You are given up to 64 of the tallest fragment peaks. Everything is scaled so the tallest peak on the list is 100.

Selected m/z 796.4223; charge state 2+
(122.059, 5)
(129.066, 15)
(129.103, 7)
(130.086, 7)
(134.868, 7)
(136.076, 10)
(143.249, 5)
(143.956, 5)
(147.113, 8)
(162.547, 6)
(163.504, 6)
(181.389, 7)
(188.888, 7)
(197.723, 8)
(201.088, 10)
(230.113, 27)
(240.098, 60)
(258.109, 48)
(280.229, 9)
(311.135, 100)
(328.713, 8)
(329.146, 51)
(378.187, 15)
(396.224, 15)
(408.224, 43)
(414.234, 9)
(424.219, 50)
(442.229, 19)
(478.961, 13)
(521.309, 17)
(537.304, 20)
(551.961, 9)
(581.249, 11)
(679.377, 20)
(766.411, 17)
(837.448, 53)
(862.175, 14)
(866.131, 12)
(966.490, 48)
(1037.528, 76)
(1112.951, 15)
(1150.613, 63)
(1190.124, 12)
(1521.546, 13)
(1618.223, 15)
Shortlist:
#1 EQALLAEASGTIGFGK, 99%
PTMs: none
Theoretical neutral mass: 1590.8253 Da
Precursor mass error: +3.0 ppm
Backbone bonds with an ion: 11 of 15
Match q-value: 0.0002
Order taken from the database: E1-Q2, G10-T11, G13-G15
Matched peaks:
311.135: b3-H2O
1037.528: y11
1150.613: y12
240.098: b2-H2O
837.448: y9
329.146: b3
424.219: b4-H2O
258.109: b2
966.490: y10
408.224: y4
230.113: a2
679.377: y7
537.304: b5-H2O
442.229: b4
766.411: y8
521.309: y5
201.088: internal-AE
414.234: a4
147.113: y1
129.103: y1-H2O
130.086: y1-NH3

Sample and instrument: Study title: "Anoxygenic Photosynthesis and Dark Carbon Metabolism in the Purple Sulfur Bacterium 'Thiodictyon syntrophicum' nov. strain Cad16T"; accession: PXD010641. Origin (species): Candidatus Thiodictyon syntrophicum str. Cad16. Experimental condition: strain: Cad16T; genome: GCA_002813775.1; material: cells from in situ dialysis bag culture; medium: autotrophic Pfennig's medium II; setting: Lake Cadagno chemocline, in situ. Digestion enzyme: trypsin. Acquisition: HCD on Q Exactive.